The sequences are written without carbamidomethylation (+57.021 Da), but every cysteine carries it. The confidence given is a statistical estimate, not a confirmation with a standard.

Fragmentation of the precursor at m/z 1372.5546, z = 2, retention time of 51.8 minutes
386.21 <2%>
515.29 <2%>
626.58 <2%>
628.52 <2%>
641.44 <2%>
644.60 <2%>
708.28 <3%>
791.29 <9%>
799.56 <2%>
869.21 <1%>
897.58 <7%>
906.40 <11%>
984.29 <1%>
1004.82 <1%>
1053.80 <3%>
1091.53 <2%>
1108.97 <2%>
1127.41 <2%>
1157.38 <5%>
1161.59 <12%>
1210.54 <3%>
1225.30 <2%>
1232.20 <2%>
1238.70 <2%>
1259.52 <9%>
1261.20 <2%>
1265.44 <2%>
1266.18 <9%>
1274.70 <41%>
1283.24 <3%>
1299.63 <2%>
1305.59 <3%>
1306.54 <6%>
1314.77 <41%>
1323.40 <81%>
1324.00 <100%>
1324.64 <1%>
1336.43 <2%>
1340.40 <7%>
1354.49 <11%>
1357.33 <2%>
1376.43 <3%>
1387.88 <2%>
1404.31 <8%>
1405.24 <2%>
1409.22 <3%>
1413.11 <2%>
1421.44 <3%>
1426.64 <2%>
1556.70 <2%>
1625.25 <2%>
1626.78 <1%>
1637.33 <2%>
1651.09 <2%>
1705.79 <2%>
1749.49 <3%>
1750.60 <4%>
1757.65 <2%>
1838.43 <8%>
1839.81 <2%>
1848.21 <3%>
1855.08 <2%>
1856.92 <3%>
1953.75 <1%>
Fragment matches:
y4 386.21
y5 +E 515.29
y7 +FE 791.29
y8 +D 906.40
y12 1404.31
y21^2 1259.52
b8 897.58
b11 +FT[+79.9663]D 1340.40
b15 1838.43
y12-98 1306.54
y13-98 1421.44
y15-98 1749.49
y20-18^2 1157.38
y21-98^2 1210.54
b6-17 708.28
b10-98 1127.41
precursor-98^2 1324.00
y12 13C 1405.24
y15-98 13C 1750.60
Top hit: LLWKPSGDFT[+79.9663]DSES[+79.9663]DDFEEPGGR (0.45); LLWKPS[+79.9663]GDFTDSES[+79.9663]DDFEEPGGR (0.25); LLWKPSGDFT[+79.9663]DS[+79.9663]ESDDFEEPGGR (0.15); LLWKPS[+79.9663]GDFTDS[+79.9663]ESDDFEEPGGR (0.10)
Too few site-determining ions to place the modification firmly.
Protein's organism: Mus musculus
Precursor neutral mass: 2743.095 Da

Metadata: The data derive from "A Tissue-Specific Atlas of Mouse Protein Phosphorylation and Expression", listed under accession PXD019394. The sample was obtained from Mus musculus. enzyme=trypsin. MS instrument: LTQ Orbitrap | fragmentation: CID. Fragment m/z values are accurate only to about 0.5.